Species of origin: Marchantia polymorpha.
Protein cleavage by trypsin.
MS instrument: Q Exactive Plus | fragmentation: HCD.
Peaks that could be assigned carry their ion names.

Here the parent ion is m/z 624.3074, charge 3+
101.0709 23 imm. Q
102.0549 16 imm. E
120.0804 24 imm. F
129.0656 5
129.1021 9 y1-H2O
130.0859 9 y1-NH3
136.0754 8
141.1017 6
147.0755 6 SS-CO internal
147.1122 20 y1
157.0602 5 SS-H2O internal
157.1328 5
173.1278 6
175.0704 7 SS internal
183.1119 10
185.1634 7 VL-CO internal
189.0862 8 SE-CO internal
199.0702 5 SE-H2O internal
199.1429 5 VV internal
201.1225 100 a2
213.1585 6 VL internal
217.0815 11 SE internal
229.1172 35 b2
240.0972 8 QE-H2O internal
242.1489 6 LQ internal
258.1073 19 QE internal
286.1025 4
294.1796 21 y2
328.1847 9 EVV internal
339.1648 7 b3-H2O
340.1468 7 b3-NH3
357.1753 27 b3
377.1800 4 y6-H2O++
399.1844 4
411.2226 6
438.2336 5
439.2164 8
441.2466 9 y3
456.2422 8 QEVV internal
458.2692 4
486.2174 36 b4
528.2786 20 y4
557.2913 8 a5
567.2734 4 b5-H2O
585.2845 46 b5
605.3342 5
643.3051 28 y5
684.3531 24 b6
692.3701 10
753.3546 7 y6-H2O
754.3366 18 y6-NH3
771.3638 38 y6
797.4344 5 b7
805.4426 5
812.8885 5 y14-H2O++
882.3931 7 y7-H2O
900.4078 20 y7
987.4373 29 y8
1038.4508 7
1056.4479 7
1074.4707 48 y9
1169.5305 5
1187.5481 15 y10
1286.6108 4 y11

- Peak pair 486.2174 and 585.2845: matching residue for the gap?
  Gap of 99.0671 observed, consistent with residue mass 99.0684 for valine (V).

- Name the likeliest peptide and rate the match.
  * DLQEVVLSSEQDSFFK	secure, 99%

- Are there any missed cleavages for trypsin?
  No, none.